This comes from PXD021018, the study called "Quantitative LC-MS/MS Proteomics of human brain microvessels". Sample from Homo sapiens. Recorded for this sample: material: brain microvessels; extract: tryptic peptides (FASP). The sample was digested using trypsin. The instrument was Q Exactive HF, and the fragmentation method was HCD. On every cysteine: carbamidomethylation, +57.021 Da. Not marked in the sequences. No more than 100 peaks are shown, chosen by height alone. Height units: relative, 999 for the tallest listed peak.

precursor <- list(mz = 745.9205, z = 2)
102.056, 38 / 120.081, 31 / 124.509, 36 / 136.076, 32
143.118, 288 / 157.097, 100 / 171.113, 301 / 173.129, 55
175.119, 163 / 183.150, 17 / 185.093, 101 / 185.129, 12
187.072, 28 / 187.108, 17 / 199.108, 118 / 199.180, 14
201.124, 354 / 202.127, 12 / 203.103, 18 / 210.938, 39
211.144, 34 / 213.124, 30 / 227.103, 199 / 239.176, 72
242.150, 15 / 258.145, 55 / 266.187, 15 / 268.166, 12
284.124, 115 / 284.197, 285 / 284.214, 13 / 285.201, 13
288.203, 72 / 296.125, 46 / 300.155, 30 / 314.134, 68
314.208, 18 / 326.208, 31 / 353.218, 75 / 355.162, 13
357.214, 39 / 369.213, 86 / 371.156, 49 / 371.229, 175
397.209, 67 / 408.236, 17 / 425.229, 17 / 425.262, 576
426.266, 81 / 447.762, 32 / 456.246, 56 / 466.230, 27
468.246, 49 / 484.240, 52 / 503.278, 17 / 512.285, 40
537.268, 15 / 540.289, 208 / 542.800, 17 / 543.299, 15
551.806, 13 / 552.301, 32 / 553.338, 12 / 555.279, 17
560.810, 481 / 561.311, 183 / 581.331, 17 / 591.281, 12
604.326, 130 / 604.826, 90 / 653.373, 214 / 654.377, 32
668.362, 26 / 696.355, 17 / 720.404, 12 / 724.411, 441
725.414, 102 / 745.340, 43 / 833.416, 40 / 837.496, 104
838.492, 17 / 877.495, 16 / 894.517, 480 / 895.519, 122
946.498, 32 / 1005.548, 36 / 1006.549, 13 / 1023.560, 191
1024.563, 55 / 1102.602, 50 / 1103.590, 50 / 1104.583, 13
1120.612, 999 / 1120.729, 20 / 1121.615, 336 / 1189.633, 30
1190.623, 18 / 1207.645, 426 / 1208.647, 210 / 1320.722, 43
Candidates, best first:
1. GLISPEGLAIDHIR: 99%
Calculated mass: 1489.8253 Da | Precursor mass error: +0.8 ppm | Share of listed intensity explained: 89% | Cleavages seen: 12 of 13 | Species: Homo sapiens | Residues whose order the peaks leave open: G1-L2
Assigned peaks: 102.056 (Imm-E) | 143.118 (a2) | 157.097 (internal SP-CO) | 171.113 (b2) | 173.129 (internal IS-CO) | 175.119 (y1) | 185.093 (internal SP) | 185.129 (internal LA) | 187.072 (internal EG) | 199.108 (internal PE-CO) | 201.124 (internal IS) | 202.127 (internal IS iso1) | 227.103 (internal PE) | 242.150 (internal GLA) | 266.187 (b3-H2O) | 284.124 (internal PEG) | 284.197 (b3) | 285.201 (b3 iso1) | 288.203 (y2) | 296.125 (internal SPE-H2O) | 300.155 (internal EGL) | 314.134 (internal SPE) | 314.208 (internal LIS) | 353.218 (b4-H2O) | 371.156 (internal SPEG) | 371.229 (b4) | 397.209 (internal PEGL) | 408.236 (y3-NH3) | 425.262 (y3) | 426.266 (y3 iso1) | 447.762 (y8^2) | 468.246 (internal PEGLA) | 503.278 (y9-H2O^2) | 512.285 (y9^2) | 540.289 (y4) | 551.806 (y10-H2O^2) | 552.301 (y10-NH3^2) | 560.810 (y10^2) | 561.311 (y10^2 iso1) | 581.331 (internal PEGLAI) | 604.326 (y11^2) | 604.826 (y11^2 iso1) | 653.373 (y5) | 654.377 (y5 iso1) | 724.411 (y6) | 725.414 (y6 iso1) | 837.496 (y7) | 877.495 (y8-NH3) | 894.517 (y8) | 895.519 (y8 iso1) | 1005.548 (y9-H2O) | 1006.549 (y9-H2O iso1) | 1023.560 (y9) | 1024.563 (y9 iso1) | 1102.602 (y10-H2O) | 1103.590 (y10-NH3) | 1120.612 (y10) | 1121.615 (y10 iso1) | 1189.633 (y11-H2O) | 1207.645 (y11) | 1208.647 (y11 iso1) | 1320.722 (y12)